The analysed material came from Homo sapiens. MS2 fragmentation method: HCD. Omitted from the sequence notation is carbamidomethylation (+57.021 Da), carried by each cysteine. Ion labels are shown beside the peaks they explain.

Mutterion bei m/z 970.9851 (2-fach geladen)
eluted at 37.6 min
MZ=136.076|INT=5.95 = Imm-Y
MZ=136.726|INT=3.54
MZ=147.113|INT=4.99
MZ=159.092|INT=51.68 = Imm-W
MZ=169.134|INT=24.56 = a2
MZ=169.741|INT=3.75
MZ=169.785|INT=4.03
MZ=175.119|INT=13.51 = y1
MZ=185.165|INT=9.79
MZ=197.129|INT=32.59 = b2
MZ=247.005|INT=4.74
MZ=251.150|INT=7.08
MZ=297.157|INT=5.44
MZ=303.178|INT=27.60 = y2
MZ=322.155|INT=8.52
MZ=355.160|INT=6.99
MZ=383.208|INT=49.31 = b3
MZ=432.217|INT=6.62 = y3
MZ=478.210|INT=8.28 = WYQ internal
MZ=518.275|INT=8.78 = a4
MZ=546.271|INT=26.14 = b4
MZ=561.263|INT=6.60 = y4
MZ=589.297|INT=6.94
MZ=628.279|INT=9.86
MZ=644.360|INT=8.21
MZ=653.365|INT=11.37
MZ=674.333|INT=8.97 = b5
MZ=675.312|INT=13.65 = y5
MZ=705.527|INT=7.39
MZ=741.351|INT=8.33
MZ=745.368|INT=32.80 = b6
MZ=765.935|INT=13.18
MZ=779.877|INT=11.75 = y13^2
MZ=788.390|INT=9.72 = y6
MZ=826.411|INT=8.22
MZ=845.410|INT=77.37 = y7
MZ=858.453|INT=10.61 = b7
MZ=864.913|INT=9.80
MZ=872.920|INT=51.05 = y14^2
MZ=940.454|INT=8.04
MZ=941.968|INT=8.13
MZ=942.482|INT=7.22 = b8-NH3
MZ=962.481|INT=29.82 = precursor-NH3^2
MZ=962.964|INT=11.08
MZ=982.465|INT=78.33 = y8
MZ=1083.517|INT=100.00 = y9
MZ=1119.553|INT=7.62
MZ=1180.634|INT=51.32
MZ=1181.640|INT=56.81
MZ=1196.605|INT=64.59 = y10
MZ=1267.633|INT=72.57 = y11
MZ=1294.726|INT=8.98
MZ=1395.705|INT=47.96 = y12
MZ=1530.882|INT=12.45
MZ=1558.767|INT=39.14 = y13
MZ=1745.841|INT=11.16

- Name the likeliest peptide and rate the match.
  PVWYQALTHGLNEEQR (99%)